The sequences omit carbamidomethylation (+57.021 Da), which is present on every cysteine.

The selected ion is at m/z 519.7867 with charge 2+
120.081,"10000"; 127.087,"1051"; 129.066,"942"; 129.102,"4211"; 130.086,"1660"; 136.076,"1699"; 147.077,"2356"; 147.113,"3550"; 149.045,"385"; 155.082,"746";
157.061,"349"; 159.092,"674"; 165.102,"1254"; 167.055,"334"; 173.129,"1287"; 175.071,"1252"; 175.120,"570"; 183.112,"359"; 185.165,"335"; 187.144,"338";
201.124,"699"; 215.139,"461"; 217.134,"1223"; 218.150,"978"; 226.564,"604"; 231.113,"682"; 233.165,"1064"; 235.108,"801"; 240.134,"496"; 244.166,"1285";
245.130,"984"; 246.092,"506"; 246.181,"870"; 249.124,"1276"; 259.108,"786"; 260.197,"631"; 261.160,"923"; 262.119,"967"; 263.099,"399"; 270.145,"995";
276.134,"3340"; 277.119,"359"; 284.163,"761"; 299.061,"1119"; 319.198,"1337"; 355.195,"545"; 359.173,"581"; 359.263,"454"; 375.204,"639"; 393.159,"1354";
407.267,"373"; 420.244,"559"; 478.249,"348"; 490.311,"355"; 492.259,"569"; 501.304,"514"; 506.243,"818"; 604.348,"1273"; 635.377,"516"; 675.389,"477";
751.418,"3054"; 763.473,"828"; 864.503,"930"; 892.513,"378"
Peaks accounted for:
y1 +K: 147.113
y2 +V: 246.181
y3 +I: 359.263
y4 +M: 490.311
y5 +N: 604.348
y6 +F: 751.418
y7 +L: 864.503
b2 +SS: 175.071
y1-H2O: 129.102
y1-NH3: 130.086
b2-H2O: 157.061
b3-H2O: 270.145
a2: 147.077
int. NMI: 359.173
int. LFN: 375.204
int. FNM: 393.159
int. LFNM: 506.243
immonium F: 120.081
ID: SSLFNMIVK (very high)
Modified residues: none
Formula: C47H79N11O13S
Calculated mass: 1037.5580 Da
Mass error: +0.9 ppm
Share of listed intensity explained: 49%
Bonds covered: 7 of 8
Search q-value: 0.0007
Species: Fervidobacterium pennivorans
Observed mass: 1037.559 Da

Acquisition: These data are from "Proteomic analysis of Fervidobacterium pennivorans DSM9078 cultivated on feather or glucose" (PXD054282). The sample was taken from Fervidobacterium pennivorans DSM 9078. The sample: strain: DSM 9078; genome: CP003260. Enzymatic digestion was performed using trypsin. Instrument: Orbitrap Exploris 480.